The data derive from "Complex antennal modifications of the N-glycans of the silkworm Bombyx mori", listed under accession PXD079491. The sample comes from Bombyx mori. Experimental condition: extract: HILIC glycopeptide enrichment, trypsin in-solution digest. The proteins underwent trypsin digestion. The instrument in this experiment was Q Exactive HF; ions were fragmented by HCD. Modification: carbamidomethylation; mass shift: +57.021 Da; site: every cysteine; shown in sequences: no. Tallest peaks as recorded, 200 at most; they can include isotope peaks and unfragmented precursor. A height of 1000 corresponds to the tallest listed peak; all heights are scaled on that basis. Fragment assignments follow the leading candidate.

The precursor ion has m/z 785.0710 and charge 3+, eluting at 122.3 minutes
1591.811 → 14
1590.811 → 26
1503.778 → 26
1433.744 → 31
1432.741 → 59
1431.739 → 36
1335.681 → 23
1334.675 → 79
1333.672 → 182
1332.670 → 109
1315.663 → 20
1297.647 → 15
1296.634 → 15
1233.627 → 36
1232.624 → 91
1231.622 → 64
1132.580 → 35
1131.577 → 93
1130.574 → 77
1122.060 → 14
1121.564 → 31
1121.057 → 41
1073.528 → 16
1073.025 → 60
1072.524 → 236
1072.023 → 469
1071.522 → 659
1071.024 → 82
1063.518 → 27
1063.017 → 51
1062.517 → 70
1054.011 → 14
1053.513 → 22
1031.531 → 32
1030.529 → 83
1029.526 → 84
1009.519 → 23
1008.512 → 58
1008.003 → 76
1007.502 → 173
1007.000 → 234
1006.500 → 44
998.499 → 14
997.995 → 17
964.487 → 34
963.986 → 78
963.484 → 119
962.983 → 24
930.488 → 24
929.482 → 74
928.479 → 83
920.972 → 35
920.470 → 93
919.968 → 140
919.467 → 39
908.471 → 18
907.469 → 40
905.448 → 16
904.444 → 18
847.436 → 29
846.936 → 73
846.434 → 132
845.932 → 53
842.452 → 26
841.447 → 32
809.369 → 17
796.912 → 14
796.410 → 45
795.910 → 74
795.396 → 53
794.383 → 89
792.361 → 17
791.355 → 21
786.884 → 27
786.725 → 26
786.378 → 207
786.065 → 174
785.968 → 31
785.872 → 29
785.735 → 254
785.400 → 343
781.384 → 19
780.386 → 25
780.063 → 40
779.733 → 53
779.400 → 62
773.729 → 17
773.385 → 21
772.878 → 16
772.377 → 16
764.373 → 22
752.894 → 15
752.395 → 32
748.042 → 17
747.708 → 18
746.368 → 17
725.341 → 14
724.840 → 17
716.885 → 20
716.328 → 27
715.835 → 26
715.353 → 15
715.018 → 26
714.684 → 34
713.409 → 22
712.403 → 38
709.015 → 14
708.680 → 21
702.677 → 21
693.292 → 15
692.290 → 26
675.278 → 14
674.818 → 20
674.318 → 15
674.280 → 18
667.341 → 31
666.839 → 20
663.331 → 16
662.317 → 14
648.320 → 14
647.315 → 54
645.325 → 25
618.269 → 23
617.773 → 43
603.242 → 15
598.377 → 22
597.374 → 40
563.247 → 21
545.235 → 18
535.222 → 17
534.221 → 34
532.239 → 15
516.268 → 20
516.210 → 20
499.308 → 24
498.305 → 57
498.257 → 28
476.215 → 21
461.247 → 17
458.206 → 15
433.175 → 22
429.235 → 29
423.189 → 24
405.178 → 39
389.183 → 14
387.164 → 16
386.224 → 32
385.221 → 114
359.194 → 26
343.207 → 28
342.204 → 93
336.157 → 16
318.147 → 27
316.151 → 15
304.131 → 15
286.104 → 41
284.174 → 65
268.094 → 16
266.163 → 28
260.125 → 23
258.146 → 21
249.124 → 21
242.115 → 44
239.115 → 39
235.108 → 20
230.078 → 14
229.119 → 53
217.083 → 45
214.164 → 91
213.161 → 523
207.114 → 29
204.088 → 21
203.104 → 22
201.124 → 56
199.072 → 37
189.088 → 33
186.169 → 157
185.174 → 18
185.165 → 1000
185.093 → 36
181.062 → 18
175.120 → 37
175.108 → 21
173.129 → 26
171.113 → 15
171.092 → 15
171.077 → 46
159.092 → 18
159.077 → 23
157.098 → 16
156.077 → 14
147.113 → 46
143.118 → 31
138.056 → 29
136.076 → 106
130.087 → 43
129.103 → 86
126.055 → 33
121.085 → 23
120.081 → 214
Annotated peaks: {"185.165": "a2", "213.161": "b2", "120.081": "immonium F", "186.169": "a2 iso1", "385.221": "y3", "1332.670": "y12", "342.204": "b3", "1131.577": "y10 iso1", "1232.624": "y11 iso1", "214.164": "b2 iso1", "129.103": "y1-H2O", "1029.526": "y9", "928.479": "y8", "1030.529": "y9 iso1", "1071.024": "y20(2+)", "1130.574": "y10", "929.482": "y8 iso1", "1062.517": "y20-NH3(2+)", "284.174": "y2", "1231.622": "y11", "1432.741": "y13 iso1", "498.305": "y4", "201.124": "internal-VT", "229.119": "internal-VE", "845.932": "y16(2+)", "1063.017": "y20-NH3(2+) iso1", "147.113": "y1", "171.077": "internal-TS-H2O", "217.083": "internal-ES", "1006.500": "y19(2+)", "242.115": "internal-TSA-H2O", "130.087": "y1-NH3", "597.374": "y5", "919.467": "y17(2+)", "239.115": "internal-TH", "712.403": "y6", "199.072": "internal-ES-H2O", "1431.739": "y13", "185.093": "internal-TT-H2O", "1233.627": "y11 iso2", "1132.580": "y10 iso2", "189.088": "internal-TS", "386.224": "y3 iso1", "1031.531": "y9 iso2", "841.447": "y7", "667.341": "y12(2+) iso1", "1433.744": "y13 iso2", "143.118": "internal-AV-CO", "429.235": "b4", "207.114": "internal-SF-CO", "498.257": "b5-H2O", "343.207": "b3 iso1", "266.163": "y2-H2O", "1063.518": "y20-NH3(2+) iso2", "318.147": "internal-SFT-H2O", "359.194": "internal-TSAV", "842.452": "y7 iso1", "173.129": "internal-VT-CO", "645.325": "b6-H2O", "499.308": "y4 iso1", "930.488": "y8 iso2", "423.189": "internal-SSFT", "962.983": "y18(2+)", "260.125": "internal-TSA", "121.085": "immonium F iso1", "159.077": "internal-SA", "713.409": "y6 iso1", "598.377": "y5 iso1", "203.104": "internal-TT", "249.124": "internal-FT", "175.108": "internal-TT-CO", "258.146": "internal-SAV", "516.268": "b5", "235.108": "internal-SF", "666.839": "y12(2+)", "904.444": "b9-H2O", "997.995": "y19-NH3(2+)", "336.157": "internal-SFT", "905.448": "b9-H2O iso1", "171.113": "internal-AV", "316.151": "internal-VES", "998.499": "y19-NH3(2+) iso1"}
Proposed peptides:
* LVESSFTSAVTTTTSEDVITHK: 0.99
Modifications: none; Calculated mass: 2352.1697 Da; Precursor error: +9.1 ppm; Share of listed intensity explained: 45%; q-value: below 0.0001
Probable second peptide in the scan: DNIHHFGGNAGNLTIFGESAGAR/3 at m/z 785.72, with y1 175.120, b2 230.078, y5 461.247, y7 647.315, y8 794.383, y9 907.469, y10 1008.512